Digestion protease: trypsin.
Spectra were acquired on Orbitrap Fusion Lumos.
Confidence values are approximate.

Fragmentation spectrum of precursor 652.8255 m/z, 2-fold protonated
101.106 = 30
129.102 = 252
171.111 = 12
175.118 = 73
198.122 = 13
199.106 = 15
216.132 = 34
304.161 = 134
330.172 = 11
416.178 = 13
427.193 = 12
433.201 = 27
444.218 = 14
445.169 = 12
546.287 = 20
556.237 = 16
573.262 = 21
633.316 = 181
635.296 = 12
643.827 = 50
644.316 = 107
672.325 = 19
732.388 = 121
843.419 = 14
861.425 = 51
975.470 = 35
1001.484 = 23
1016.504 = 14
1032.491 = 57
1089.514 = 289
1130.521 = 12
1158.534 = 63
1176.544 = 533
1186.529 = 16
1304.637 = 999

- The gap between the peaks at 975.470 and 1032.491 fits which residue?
  The step is 57.021; glycine (G) has residue mass 57.021 and matches it.

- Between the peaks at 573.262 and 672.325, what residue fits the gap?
  The observed gap, 99.063, agrees with the residue mass of valine (V), 99.068.

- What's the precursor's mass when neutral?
  Result 1303.636 Da; calc: (m/z − 1.00728) × 2.

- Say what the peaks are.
  101.106 = a1+ | 175.118 = y1+ | 198.122 = b2-H2O+ | 199.106 = b2-NH3+ | 216.132 = b2+ | 304.161 = y2+ | 330.172 = b4+ | 416.178 = y3-NH3+ | 427.193 = b5-NH3+ | 433.201 = y3+ | 444.218 = b5+ | 546.287 = y4+ | 556.237 = b6-NH3+ | 573.262 = b6+ | 633.316 = y5+ | 643.827 = prec-H2O++ | 644.316 = prec-NH3++ | 672.325 = b7+ | 732.388 = y6+ | 843.419 = y7-H2O+ | 861.425 = y7+ | 975.470 = y8+ | 1001.484 = b10+ | 1032.491 = y9+ | 1089.514 = y10+ | 1130.521 = b11+ | 1158.534 = y11-H2O+ | 1176.544 = y11+ | 1304.637 = prec+

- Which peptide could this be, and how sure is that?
  KSGGNEVSIEER - 0.99